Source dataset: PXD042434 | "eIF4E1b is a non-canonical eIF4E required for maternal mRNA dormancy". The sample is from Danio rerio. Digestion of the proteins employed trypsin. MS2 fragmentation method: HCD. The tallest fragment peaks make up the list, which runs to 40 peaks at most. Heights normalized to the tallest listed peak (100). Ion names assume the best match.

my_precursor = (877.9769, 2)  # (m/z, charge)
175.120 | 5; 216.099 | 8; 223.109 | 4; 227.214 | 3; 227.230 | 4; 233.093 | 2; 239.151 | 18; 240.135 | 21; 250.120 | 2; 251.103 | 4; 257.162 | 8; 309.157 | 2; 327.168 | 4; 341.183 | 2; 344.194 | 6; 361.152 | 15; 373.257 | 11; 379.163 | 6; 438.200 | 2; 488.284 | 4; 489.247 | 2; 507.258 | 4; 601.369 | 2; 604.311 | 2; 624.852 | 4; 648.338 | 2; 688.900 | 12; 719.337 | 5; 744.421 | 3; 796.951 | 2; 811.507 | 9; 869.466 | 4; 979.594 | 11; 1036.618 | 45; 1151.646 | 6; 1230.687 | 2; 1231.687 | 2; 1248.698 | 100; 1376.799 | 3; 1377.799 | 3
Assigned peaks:
| m/z | ion |
|---|---|
| 175.120 | y1 +R |
| 373.257 | y3 +VV |
| 488.284 | y4 +D |
| 601.369 | y5 +I |
| 811.507 | y7 +PI |
| 979.594 | y9 +PA |
| 1036.618 | y10 +G |
| 1151.646 | y11 +D |
| 1248.698 | y12 +P |
| 624.852 | y12++ |
| 1376.799 | y13 +K |
| 688.900 | y13++ |
| 251.103 | b2 +YS |
| 379.163 | b3 +Q |
| 507.258 | b4 +K |
| 604.311 | b5 +P |
| 719.337 | b6 +D |
| 257.162 | y2-NH3 |
| 1230.687 | y12-H2O |
| 744.421 | y14-NH3++ |
| 233.093 | b2-H2O |
| 361.152 | b3-H2O |
| 489.247 | b4-H2O |
| 223.109 | a2 |
| 869.466 | prec-NH3++ |
| 216.099 | internal-SQ |
| 341.183 | internal-KPD |
| 344.194 | internal-SQK |
| 438.200 | internal-PDGPA |
| 1231.687 | y12-H2O M+1 |
| 1377.799 | y13 M+1 |
Suggested sequence: YSQKPDGPAPIIDVVR
Estimated confidence: very strong, 99%
Elemental formula: C79H127N21O24
Monoisotopic mass: 1753.9363 Da
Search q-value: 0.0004
Species: Danio rerio
Neutral mass: 1753.939 Da
Peptide ends: one end was not made by the enzyme